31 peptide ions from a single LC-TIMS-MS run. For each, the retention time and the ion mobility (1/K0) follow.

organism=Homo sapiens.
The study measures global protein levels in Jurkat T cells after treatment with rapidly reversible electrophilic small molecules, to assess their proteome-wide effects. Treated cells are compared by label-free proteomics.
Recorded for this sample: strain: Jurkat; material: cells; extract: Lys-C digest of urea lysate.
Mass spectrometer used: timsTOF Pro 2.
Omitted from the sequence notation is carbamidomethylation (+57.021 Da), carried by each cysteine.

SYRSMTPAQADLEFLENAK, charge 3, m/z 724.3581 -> 1/K0 0.984, RT 36.8 min
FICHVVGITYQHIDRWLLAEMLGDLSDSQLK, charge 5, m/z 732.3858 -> 1/K0 0.976, RT 49.8 min
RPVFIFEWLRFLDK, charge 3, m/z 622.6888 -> 1/K0 0.881, RT 50.0 min
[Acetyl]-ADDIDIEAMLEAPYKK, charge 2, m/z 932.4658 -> 1/K0 1.193, RT 45.5 min
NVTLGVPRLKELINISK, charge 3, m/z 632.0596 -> 1/K0 0.895, RT 37.0 min
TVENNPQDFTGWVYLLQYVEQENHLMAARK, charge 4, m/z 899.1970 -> 1/K0 1.054, RT 51.1 min
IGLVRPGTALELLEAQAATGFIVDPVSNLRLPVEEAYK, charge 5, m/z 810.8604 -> 1/K0 1.062, RT 53.1 min
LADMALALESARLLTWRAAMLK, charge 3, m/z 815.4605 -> 1/K0 1.074, RT 48.2 min
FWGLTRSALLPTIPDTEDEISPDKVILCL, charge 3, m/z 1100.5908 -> 1/K0 1.097, RT 52.3 min
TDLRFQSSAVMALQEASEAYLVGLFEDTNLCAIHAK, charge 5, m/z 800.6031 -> 1/K0 0.992, RT 56.6 min
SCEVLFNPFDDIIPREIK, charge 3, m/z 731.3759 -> 1/K0 0.958, RT 46.0 min
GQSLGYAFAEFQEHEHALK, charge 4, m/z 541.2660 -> 1/K0 0.784, RT 34.7 min
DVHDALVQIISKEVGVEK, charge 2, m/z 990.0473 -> 1/K0 1.254, RT 43.2 min
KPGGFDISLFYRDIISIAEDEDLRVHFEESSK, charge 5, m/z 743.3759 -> 1/K0 0.927, RT 51.3 min
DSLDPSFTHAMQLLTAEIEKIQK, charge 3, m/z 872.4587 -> 1/K0 1.085, RT 52.5 min
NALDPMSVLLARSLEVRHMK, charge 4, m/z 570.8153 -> 1/K0 0.865, RT 39.5 min
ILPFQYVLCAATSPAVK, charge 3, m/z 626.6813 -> 1/K0 0.864, RT 49.9 min
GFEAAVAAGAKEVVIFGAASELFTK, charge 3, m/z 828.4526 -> 1/K0 1.097, RT 51.3 min
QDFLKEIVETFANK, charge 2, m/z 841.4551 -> 1/K0 1.099, RT 48.6 min
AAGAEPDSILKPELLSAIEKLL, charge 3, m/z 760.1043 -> 1/K0 0.893, RT 55.9 min
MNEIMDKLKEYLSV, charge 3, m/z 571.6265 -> 1/K0 0.827, RT 45.8 min
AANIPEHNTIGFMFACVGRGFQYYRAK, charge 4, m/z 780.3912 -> 1/K0 1.003, RT 40.0 min
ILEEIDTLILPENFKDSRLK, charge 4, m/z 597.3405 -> 1/K0 0.869, RT 41.3 min
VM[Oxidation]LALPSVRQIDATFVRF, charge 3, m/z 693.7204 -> 1/K0 0.904, RT 46.2 min
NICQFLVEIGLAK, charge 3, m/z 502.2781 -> 1/K0 0.785, RT 50.6 min
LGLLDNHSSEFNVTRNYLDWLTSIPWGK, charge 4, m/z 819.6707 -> 1/K0 0.869, RT 52.9 min
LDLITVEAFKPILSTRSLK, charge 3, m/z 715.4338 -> 1/K0 0.999, RT 42.0 min
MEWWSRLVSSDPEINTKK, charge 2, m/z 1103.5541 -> 1/K0 1.242, RT 36.7 min
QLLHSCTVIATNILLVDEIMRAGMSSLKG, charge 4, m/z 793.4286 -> 1/K0 1.009, RT 54.2 min
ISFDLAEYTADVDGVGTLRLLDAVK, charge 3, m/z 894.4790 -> 1/K0 1.064, RT 50.5 min
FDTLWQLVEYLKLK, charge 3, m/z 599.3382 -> 1/K0 0.859, RT 52.2 min